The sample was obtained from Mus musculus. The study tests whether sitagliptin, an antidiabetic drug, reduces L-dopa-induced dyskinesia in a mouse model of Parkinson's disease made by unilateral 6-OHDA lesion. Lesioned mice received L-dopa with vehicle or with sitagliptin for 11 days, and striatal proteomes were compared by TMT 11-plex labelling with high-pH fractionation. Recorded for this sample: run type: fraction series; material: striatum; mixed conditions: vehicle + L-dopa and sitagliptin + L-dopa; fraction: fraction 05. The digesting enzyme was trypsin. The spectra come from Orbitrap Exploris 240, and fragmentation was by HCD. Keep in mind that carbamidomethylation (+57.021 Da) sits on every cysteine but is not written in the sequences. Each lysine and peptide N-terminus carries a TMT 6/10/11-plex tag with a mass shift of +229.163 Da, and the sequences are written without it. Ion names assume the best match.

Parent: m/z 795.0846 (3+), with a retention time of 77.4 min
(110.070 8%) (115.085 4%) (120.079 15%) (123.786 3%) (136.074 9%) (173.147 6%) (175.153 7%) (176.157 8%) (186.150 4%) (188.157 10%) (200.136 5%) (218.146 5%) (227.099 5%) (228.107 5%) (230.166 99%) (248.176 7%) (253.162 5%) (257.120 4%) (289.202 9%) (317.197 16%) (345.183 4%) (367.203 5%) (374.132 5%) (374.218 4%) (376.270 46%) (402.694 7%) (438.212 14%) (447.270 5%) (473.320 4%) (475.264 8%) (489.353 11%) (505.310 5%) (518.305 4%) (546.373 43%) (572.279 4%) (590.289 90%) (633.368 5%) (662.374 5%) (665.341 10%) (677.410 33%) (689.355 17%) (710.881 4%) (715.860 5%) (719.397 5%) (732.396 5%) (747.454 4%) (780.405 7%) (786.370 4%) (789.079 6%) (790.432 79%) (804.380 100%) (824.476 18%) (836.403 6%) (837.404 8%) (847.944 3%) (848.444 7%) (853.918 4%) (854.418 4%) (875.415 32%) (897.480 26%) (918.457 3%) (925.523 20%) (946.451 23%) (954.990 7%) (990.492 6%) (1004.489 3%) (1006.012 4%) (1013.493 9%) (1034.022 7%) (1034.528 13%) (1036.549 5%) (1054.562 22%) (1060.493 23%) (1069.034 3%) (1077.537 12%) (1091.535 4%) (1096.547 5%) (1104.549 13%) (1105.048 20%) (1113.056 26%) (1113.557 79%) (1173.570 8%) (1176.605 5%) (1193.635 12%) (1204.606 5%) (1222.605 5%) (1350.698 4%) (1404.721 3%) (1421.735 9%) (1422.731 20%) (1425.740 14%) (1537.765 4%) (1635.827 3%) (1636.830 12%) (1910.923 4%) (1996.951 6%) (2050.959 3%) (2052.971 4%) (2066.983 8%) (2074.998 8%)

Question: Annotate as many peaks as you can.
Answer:
120.08 → imm F
230.17 → whole tag
257.12 → int AAN
289.20 → a1
317.20 → b1
374.22 → b2
376.27 → y1
447.27 → a3
475.26 → b3
489.35 → y2
546.37 → y3
572.28 → b4-H2O
590.29 → b4
662.37 → y9^2
665.34 → b11^2
677.41 → y4
689.36 → b5
710.88 → y10-NH3^2
719.40 → y10^2
786.37 → b6-H2O
789.08 → p-H2O^3
790.43 → y12^2
804.38 → b6
824.48 → y5
847.94 → y13^2
848.44 → y13^2+i
853.92 → b14^2
854.42 → b14^2+i
875.42 → b7
897.48 → y14^2
918.46 → a8
925.52 → y6
946.45 → b8
954.99 → y15^2
1004.49 → b17^2
1034.02 → y17^2
1034.53 → y17^2+i
1036.55 → y7-H2O
1054.56 → y7
1060.49 → b9
1173.57 → b10
1193.64 → y8-NH3

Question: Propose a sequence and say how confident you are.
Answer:
1. SGTDVDAANLRETFMGLK - confident, 99%